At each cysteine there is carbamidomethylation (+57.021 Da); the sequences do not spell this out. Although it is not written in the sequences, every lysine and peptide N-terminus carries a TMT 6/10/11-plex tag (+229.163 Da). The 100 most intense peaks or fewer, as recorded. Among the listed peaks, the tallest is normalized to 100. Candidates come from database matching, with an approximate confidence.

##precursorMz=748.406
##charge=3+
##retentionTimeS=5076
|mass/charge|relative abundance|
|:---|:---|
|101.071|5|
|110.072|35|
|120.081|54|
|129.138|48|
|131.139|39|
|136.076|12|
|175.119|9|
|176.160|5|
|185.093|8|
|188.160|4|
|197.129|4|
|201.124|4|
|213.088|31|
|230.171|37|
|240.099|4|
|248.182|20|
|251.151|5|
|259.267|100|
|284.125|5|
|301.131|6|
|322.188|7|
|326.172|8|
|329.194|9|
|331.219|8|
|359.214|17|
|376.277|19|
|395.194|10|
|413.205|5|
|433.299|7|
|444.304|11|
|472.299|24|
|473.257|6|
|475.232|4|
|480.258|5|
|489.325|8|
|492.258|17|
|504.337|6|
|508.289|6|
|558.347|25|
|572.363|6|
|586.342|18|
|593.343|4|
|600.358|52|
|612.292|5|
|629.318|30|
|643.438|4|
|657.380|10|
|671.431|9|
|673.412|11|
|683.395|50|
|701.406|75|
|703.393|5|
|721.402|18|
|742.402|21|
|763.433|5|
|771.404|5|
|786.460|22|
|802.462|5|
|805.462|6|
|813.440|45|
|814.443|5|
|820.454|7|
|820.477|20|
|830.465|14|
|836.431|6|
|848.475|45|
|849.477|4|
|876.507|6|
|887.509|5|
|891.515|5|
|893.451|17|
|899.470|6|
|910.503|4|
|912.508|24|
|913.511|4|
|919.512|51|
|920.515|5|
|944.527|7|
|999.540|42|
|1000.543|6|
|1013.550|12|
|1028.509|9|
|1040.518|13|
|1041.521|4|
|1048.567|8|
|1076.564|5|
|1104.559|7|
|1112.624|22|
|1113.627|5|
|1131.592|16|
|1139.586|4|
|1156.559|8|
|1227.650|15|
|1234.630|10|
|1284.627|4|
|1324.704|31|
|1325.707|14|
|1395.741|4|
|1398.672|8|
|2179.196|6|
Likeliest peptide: ELQTFAPDLSVALHYGPR
Certainty: 99%
Mods: only the fixed ones; Elemental formula: C100[13C]4H160N25[15N]O29; Share of listed intensity explained: 68%; Cleavages seen: 16 of 17; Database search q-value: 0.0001; Protein's organism: Bacillus subtilis; Observed mass: 2242.196 Da
Peak identities:
* 701.406 = b4
* 120.081 = immonium F
* 600.358 = b3
* 919.512 = b6
* 683.395 = b4-18
* 129.138 = tag reporter
* 848.475 = b5
* 813.440 = y7
* 999.540 = y9
* 131.139 = tag reporter
* 230.171 = tag ion
* 110.072 = immonium H
* 1324.704 = y12
* 213.088 = int(PD)
* 629.318 = y5
* 472.299 = b2
* 912.508 = y8
* 1112.624 = y10
* 742.402 = y6
* 820.477 = a5
* 359.214 = b1
* 492.258 = y4
* 1131.592 = b8
* 1227.650 = y11
* 830.465 = b5-18
* 1325.707 = y12 iso1
* 136.076 = immonium Y
* 673.412 = a4
* 444.304 = a2
* 329.194 = y3
* 175.119 = y1
* 326.172 = int(PDL)
* 185.093 = int(PD-28)
* 331.219 = a1
* 322.188 = int(ALH)
* 572.363 = a3
* 1000.543 = y9 iso1
* 301.131 = int(HY)
* 1113.627 = y10 iso1
* 891.515 = a6
* 284.125 = int(APD)
* 920.515 = b6 iso1
* 612.292 = y5-17
* 814.443 = y7 iso1
* 101.071 = immonium Q
* 251.151 = int(LH)
* 413.205 = int(PDLS)
* 475.232 = y4-17
* 1395.741 = y13
* 913.511 = y8 iso1
* 201.124 = int(LS)
* 849.477 = b5 iso1

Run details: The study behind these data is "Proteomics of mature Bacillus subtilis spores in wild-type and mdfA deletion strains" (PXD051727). Derived from Bacillus subtilis PY79. Conditions of this sample: strain: PY79; material: mature spores; extract: high pH reversed-phase peptide fraction; fraction: 5. Protease: trypsin. Data were collected on Orbitrap Fusion.